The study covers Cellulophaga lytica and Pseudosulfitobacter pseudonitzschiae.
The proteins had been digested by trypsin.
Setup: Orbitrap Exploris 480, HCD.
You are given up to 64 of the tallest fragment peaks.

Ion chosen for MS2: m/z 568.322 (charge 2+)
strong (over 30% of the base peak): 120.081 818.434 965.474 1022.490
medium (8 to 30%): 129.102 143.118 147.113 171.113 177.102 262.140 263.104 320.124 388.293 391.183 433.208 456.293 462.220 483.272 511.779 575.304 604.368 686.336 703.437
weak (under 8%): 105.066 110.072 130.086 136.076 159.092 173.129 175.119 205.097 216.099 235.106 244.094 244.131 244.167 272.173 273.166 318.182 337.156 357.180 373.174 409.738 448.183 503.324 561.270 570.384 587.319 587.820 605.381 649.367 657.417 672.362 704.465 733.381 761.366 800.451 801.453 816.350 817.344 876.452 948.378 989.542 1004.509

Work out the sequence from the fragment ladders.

Neutral precursor mass: 1134.629 Da, from m/z 568.322 at charge 2+.

The y ladder begins at 19.018 (water plus a proton) and is read from the C-terminus:
y1 147.113: +128.095 = K
y3 388.293: +241.180 = a mass that would fit K + L/I
y4 503.324: +115.031 = D
y5 604.368: +101.044 = T
y6 703.437: +99.069 = V
Remainder from the last y ion to MH+: 432.20 = an unresolved gap

We read the b series from the N-terminus, starting from a proton (1.007):
b2 171.113: +170.106 = a mass that would fit A + V, or G + L/I
b3 318.182: +147.069 = F
b4 433.208: +115.026 = D
b 876.452: +443.244 = an unresolved gap
b 989.542: +113.090 = L/I
How far from the last b ion to MH+ minus water? 128.08 = K

b 876.452 plus y 388.293 differs from the neutral mass plus two protons by 128.10 = K

These steps get as far as <170.106>FDVTDKLK, leaving the gaps open. L stands for leucine or isoleucine, which have the same mass.

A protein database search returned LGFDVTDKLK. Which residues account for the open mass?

Gap 170.106 -> LG (170.106)
The whole peptide comes to 1134.628 Da, against 1134.629 measured.

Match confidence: 99%
Peak assignments: 147.113 -> y1, 388.293 -> y3, 503.324 -> y4, 604.368 -> y5, 703.437 -> y6, 409.738 -> y7²⁺, 483.272 -> y8²⁺, 511.779 -> y9²⁺, 171.113 -> b2, 318.182 -> b3, 433.208 -> b4, 876.452 -> b8, 989.542 -> b9, 129.102 -> y1-H2O, 130.086 -> y1-NH3, 800.451 -> y7-H2O, 143.118 -> a2, 320.124 -> int. GFD, 120.081 -> F immonium, 801.453 -> y7-H2O+i